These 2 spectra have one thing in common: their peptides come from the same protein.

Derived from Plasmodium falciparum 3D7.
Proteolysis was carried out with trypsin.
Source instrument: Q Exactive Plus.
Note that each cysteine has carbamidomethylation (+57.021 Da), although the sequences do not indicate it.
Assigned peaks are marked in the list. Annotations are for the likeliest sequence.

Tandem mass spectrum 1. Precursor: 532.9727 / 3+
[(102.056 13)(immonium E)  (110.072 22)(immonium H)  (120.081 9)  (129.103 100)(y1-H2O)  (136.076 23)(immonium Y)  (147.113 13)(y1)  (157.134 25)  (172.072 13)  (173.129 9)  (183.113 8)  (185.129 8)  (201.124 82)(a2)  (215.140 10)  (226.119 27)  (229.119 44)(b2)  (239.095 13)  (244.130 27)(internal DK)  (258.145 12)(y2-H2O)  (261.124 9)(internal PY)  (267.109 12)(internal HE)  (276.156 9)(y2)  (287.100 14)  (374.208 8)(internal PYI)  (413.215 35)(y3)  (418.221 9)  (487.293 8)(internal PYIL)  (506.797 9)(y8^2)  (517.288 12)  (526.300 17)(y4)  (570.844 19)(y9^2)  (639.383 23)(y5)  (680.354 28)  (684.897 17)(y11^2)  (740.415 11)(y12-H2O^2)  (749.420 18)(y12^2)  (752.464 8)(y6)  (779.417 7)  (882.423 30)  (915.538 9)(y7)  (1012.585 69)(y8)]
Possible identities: {"VELDKPYILIHEK": "99%"}

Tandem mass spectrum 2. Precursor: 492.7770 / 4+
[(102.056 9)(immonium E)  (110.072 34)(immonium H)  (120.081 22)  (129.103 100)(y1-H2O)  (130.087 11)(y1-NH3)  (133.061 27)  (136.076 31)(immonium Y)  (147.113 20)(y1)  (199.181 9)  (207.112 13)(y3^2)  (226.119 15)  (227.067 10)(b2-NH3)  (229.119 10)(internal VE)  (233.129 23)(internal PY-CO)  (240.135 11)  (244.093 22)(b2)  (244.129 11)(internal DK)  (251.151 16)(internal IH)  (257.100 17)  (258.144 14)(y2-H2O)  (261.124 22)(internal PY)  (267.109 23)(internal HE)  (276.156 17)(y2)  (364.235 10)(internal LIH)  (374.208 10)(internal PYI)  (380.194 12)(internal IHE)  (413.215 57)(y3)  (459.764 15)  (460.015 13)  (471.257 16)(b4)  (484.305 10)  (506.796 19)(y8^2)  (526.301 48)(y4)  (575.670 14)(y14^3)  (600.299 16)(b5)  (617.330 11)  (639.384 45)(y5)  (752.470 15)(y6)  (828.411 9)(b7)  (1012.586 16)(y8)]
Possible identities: {"DQKVELDKPYILIHEK": "99%"}

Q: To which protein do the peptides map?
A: Heat shock protein 60 (PF3D7_1015600, Q8IJN9).

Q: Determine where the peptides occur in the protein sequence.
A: DQKVELDKPYILIHEK (239-254), VELDKPYILIHEK (242-254).

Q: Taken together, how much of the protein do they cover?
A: They cover 3% of the protein, 16 of its 580 residues.